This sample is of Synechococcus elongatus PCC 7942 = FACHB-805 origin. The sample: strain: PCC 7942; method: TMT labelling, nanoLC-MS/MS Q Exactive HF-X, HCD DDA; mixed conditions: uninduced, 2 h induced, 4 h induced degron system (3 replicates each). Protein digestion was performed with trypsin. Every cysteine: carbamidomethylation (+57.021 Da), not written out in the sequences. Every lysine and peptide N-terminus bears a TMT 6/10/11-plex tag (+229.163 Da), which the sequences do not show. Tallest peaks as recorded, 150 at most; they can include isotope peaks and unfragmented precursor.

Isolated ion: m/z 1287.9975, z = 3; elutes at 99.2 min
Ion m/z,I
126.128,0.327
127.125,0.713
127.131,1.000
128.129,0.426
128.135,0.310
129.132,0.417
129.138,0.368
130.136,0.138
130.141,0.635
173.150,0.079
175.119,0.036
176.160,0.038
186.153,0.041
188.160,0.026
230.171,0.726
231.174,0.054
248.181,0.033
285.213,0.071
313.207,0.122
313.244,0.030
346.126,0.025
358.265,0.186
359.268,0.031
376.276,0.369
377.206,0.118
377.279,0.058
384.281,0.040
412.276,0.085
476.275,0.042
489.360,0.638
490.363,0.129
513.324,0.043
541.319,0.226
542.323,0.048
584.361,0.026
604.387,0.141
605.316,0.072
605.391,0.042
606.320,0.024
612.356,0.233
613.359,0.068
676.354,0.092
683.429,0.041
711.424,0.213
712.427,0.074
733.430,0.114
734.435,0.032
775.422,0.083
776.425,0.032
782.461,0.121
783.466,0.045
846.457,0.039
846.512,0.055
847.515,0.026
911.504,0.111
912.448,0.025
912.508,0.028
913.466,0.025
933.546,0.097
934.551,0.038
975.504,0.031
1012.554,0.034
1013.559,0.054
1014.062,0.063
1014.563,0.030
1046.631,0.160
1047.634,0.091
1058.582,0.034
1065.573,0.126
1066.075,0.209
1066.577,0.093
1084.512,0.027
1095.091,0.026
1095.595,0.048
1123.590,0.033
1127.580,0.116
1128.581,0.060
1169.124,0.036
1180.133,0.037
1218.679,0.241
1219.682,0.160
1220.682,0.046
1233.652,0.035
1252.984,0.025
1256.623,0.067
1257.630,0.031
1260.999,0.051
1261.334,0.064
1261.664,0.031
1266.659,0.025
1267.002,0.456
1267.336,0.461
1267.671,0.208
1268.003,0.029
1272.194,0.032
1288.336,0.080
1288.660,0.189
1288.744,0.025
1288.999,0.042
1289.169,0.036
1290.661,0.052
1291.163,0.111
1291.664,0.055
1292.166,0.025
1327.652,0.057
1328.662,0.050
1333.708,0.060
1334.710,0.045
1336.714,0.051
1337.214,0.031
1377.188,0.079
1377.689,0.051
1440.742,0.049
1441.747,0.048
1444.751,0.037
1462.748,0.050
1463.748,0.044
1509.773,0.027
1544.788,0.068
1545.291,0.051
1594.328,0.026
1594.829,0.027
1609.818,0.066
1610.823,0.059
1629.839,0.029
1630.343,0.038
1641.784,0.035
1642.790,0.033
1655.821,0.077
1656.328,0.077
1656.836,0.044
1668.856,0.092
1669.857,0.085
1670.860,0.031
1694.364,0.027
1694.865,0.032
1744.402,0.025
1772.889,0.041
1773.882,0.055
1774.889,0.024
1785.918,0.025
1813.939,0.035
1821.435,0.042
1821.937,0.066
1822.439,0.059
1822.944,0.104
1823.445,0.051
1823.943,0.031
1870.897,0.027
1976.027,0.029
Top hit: M[Oxidation]VEAVAETDEALLDKYFEDGDLSIEDIK
Chance of being right: 99%
Calculated mass: 3860.9738 Da; Explained intensity: 72%; Bonds covered: 20 of 27; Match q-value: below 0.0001; Protein's organism: Synechococcus elongatus; Measured neutral mass: 3860.971 Da
Peak identities:
y1	376.276
y2	489.360
y3	604.387
y4	733.430
y5	846.512
y6	933.546
y7	1046.631
y9	1218.679
y10	1333.708
y11	1462.748
y12	1609.818
y13	1772.889
y14++	1065.573
b1	377.206
b2	476.275
b3	605.316
b4	676.354
b5	775.422
b6	846.457
b7	975.504
y1-H2O	358.265
y11-H2O	1444.751
b2-CH4SO	412.276
b3-CH4SO	541.319
b4-CH4SO	612.356
b5-CH4SO	711.424
b6-CH4SO	782.461
b7-CH4SO	911.504
b8-CH4SO	1012.554
b9-CH4SO	1127.580
b11-CH4SO	1327.652
b12-CH4SO	1440.742
b14-CH4SO	1668.856
b18-NH3++	1256.623
p-CH4SO+++	1266.659
ETD internal	346.126
whole tag	230.171
tag reporter	126.128
tag reporter	127.125
tag reporter	127.131
tag reporter	128.129
tag reporter	128.135
tag reporter	129.132
tag reporter	129.138
tag reporter	130.136
tag reporter	130.141
whole tag isotope	231.174
y1-H2O isotope	359.268
y1 isotope	377.279
y2 isotope	490.363
b3-CH4SO isotope	542.323
y3 isotope	605.391
b3 isotope	606.320
b4-CH4SO isotope	613.359
b5-CH4SO isotope	712.427
y4 isotope	734.435
b5 isotope	776.425
b6-CH4SO isotope	783.466
y5 isotope	847.515
b7-CH4SO isotope	912.508
y6 isotope	934.551
y7 isotope	1047.634
y14++ isotope	1066.075
y14++ 2nd isotope	1066.577
b9-CH4SO isotope	1128.581
y9 isotope	1219.682
y9 2nd isotope	1220.682
b11-CH4SO isotope	1328.662
y10 isotope	1334.710
b12-CH4SO isotope	1441.747
y11 isotope	1463.748
y12 isotope	1610.823
b14-CH4SO isotope	1669.857
b14-CH4SO 2nd isotope	1670.860
y13 isotope	1773.882
y13 2nd isotope	1774.889